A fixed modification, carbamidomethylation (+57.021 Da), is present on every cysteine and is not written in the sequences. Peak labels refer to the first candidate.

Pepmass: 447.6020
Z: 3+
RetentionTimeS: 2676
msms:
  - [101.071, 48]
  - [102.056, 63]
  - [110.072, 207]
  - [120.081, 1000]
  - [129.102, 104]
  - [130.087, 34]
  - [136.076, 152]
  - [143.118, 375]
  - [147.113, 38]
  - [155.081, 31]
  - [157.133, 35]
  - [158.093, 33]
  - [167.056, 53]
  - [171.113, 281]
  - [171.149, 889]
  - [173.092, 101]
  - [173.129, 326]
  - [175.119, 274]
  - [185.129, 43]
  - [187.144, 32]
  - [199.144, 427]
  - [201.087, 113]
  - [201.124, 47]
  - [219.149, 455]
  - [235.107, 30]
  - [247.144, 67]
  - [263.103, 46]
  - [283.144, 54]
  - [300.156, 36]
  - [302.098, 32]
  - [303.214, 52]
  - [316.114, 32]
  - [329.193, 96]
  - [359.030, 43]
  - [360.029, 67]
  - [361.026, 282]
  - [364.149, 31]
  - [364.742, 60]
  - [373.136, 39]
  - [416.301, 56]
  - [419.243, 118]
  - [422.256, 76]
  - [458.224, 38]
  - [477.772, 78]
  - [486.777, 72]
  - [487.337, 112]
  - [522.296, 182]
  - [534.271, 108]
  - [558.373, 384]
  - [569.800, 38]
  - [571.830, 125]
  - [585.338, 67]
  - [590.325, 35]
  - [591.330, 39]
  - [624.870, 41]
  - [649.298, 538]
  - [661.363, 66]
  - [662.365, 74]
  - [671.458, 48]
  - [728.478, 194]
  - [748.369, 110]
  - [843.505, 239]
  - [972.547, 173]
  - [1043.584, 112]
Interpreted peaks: y1 +R (175.119), y2 +K (303.214), y3 +L (416.301), y4 +A (487.337), y5 +A (558.373), y6 +I (671.458), y7 +G (728.478), y7++ (364.742), y8 +D (843.505), y8++ (422.256), y9 +E (972.547), y9++ (486.777), y10 +A (1043.584), y10++ (522.296), y11++ +V (571.830), b2 +VV (199.144), y1-NH3 (158.093), y9-H2O++ (477.772), a2 (171.149), int. VAE (300.156), int. EDG (302.098), int. AED (316.114), int. AEDG (373.136), immonium E (102.056)
Possible identities:
* VVVAEDGIAALKR: 0.99
Mods: none
Formula: C59H105N17O18
Calculated mass: 1339.7823 Da
Precursor error: +1.4 ppm

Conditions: Sample: Myxococcus xanthus DK 1622. Experimental condition: strain: DK1622 derivative. The sample was digested using trypsin. Analysis was carried out on Q Exactive.